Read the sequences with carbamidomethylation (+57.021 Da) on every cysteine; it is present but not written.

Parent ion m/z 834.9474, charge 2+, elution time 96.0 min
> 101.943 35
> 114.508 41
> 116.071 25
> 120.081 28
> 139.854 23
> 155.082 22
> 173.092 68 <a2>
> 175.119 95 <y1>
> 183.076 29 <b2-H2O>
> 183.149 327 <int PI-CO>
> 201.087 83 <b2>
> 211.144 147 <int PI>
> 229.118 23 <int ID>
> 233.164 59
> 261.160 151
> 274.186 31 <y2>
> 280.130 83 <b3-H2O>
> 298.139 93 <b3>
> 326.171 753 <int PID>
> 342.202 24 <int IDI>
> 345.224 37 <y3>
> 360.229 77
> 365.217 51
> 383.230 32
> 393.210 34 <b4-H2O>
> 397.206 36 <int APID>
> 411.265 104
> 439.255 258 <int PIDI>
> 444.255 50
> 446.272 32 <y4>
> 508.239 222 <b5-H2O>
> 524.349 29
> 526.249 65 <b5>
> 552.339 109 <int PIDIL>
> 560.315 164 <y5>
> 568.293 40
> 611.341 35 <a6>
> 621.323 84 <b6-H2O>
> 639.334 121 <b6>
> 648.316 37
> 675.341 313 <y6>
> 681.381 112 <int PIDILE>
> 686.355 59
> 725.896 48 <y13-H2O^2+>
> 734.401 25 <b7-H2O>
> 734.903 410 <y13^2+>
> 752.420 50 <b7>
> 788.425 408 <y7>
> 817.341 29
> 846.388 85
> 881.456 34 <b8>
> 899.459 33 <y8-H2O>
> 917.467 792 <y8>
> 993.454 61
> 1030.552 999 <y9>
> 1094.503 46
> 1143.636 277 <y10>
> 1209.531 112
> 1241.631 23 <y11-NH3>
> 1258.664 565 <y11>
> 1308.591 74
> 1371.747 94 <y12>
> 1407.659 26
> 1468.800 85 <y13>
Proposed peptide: EAPIDILEIDNTAVR
Estimated confidence: 99%
Elemental formula: C72H121N19O26 | Calculated mass: 1667.8730 Da | Mass error: +4.3 ppm | Matched intensity: 85% | Backbone bonds with an ion: 13 of 14 | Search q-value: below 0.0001 | Order taken from the database: E1-A2

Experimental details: Digest: trypsin. Mass spectrometer Orbitrap Exploris 480, fragmentation HCD.